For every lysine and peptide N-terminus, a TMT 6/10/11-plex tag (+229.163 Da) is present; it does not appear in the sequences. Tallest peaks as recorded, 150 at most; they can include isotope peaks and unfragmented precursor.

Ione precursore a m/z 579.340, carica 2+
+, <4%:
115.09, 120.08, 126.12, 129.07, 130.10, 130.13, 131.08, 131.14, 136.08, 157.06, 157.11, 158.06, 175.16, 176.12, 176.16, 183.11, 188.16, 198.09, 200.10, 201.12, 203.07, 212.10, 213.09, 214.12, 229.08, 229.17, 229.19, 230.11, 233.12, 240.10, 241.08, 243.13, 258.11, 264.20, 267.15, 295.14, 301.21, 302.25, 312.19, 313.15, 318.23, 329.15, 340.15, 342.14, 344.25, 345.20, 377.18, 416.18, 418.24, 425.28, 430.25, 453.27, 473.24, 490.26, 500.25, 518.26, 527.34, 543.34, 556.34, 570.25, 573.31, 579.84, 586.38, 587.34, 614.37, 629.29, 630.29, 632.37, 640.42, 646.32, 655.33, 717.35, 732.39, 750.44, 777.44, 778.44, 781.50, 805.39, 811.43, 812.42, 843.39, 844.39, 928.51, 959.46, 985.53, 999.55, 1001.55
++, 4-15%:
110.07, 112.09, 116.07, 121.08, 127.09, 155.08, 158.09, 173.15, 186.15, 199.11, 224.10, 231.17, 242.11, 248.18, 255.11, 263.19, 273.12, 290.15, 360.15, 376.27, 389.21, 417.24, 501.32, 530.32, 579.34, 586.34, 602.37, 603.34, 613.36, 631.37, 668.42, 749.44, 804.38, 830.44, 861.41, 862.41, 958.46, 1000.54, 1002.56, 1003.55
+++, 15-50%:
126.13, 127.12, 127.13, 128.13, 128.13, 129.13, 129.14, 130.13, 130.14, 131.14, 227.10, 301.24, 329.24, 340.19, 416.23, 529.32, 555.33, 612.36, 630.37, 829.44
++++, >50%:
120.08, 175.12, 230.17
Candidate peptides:
1. VPEILSDR (very high)
Modifications: only the fixed ones
Formula: C48[13C]4H89N12[15N]O16
Calculated mass: 1156.6655 Da
Explained intensity: 54%
Bonds covered: 7 of 7
Taxon: Pisum sativum
Observed mass: 1156.665 Da
Assigned peaks: 175.12 y1+ +R, 290.15 y2+ +D, 377.18 y3+ +S, 490.26 y4+ +L, 603.34 y5+ +I, 732.39 y6+ +E, 829.44 y7+ +P, 329.24 b1+ +V, 555.33 b3+ +PE, 668.42 b4+ +I, 781.50 b5+ +L, 157.11 y1-H2O+, 158.09 y1-NH3+, 273.12 y2-NH3+, 360.15 y3-NH3+, 473.24 y4-NH3+, 811.43 y7-H2O+, 812.42 y7-NH3+, 301.24 a1+, 527.34 a3+, 640.42 a4+, 579.34 precursor++, 340.19 internal PEI, 453.27 internal PEIL, 655.33 internal PEILSD, 112.09 R-NH3 immonium, 230.17 tag ion, 126.12 reporter, 126.13 reporter, 127.12 reporter, 127.13 reporter, 128.13 reporter, 128.13 reporter, 129.13 reporter, 129.14 reporter, 130.13 reporter, 130.13 reporter, 130.14 reporter, 131.14 reporter, 131.14 reporter, 176.12 y1+ isotope, 231.17 tag ion isotope, 302.25 a1+ isotope, 556.34 b3+ isotope, 579.84 precursor++ isotope, 830.44 y7+ isotope

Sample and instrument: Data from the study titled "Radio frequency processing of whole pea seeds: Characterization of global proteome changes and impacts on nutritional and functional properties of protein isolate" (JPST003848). Organism of origin: Lathyrus oleraceus subsp. oleraceus. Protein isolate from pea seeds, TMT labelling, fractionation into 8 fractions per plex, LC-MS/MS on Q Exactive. The sample: material: seed protein isolate. Proteolysis was carried out with trypsin. Mass spectrometer: Q Exactive. Fragmentation method: HCD.